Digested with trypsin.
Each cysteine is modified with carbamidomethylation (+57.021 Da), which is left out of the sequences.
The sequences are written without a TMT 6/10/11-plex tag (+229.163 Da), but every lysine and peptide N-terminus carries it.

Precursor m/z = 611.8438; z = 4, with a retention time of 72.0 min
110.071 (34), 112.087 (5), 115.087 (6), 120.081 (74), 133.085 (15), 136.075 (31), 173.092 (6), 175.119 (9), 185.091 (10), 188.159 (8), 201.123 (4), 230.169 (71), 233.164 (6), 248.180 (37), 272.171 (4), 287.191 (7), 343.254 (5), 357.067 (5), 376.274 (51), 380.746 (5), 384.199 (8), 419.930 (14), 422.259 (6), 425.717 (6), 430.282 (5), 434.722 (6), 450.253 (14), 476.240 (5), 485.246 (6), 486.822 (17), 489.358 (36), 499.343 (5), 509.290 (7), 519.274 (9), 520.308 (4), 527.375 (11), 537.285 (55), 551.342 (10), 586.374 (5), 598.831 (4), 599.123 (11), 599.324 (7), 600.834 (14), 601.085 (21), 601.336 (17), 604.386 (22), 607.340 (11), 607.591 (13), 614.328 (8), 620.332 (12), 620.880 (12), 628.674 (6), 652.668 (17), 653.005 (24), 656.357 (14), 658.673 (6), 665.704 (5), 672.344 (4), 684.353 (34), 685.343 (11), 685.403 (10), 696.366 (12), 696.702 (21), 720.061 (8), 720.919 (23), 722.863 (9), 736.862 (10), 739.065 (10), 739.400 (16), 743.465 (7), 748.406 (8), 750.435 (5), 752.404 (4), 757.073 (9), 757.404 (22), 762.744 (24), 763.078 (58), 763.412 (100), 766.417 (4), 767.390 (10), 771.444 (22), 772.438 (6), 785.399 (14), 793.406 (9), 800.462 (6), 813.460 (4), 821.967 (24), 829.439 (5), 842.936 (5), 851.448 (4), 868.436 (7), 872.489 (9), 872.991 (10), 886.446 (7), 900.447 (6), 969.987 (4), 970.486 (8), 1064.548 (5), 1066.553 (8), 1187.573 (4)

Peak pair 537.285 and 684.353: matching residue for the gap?
gap=147.068; residue=phenylalanine (F); residue mass=147.068

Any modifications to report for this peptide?
Nope.

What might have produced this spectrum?
GYSFTTTAEREIVRDIK [confident]

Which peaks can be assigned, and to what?
112.087 imm R-NH3; 120.081 imm F; 136.075 imm Y; 173.092 int. TA; 230.169 whole tag; 287.191 b1+; 376.274 y1+; 380.746 y4++; 419.930 y8+++; 422.259 a2+; 430.282 y5++; 450.253 b2+; 486.822 y6++; 489.358 y2+; 509.290 a3+; 519.274 b3-H2O+; 520.308 y11+++; 537.285 b3+; 551.342 y7++; 586.374 y3-H2O+; 604.386 y3+; 607.340 p-H2O++++; 607.591 p-NH3++++; 614.328 b14+++; 620.880 y8-NH3++; 652.668 b15+++; 653.005 b15+++ isotope; 656.357 a4+; 665.704 y15+++; 672.344 b10++; 684.353 b4+; 685.403 y9-NH3++; 720.061 y16+++; 720.919 y10-NH3++; 736.862 b11++; 743.465 y4-NH3+; 757.404 a5+; 767.390 b5-H2O+; 771.444 y11-NH3++; 785.399 b5+; 793.406 b12++; 821.967 y12-NH3++; 842.936 b13++; 868.436 b6-H2O+; 872.489 y13-NH3++; 872.991 y13-NH3++ isotope; 886.446 b6+; 969.987 b15-NH3++; 970.486 b15-NH3++ isotope; 1187.573 b9+

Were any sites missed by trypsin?
2 altogether: after R10 and R14.